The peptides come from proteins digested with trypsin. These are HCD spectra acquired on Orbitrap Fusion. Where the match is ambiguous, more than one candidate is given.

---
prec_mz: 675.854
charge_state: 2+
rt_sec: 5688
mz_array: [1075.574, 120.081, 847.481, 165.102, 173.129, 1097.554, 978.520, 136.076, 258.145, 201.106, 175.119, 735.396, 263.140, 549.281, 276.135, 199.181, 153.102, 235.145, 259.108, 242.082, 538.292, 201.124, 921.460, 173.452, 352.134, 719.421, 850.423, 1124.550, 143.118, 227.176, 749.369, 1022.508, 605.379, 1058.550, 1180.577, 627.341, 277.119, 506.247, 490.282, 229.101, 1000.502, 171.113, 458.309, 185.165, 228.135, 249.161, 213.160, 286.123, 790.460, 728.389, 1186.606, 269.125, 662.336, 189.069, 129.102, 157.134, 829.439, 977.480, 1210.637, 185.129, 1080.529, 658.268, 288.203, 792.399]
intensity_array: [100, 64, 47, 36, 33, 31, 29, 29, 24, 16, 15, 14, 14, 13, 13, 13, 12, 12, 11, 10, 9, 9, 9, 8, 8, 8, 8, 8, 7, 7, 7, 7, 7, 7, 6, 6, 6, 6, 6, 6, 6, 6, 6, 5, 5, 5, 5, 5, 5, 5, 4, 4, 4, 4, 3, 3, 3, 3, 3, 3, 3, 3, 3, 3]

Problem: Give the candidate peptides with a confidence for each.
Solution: FQPMGANFGIIR (confidence 99%)

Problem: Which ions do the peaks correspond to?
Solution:
120.081	imm. F
143.118	internal GI-CO
171.113	internal GI
175.119	y1
189.069	internal MG
199.181	internal II-CO
201.106	internal PM-CO
227.176	internal II
229.101	internal PM
259.108	b2-NH3
276.135	b2
286.123	internal PMG
288.203	y2
458.309	y4
538.292	y10++
605.379	y5
719.421	y6
790.460	y7
847.481	y8
978.520	y9
1058.550	y10-NH3
1075.574	y10
1186.606	y11-NH3
Apparently also in the isolation window: SIGMYVYLPGNTTHAIMR/3 at m/z 675.34, with b2 201.124, b3 258.145, y4 490.282, y5 627.341, y6 728.389, y7 829.439, y9 1000.502, y10 1097.554, y11 1210.637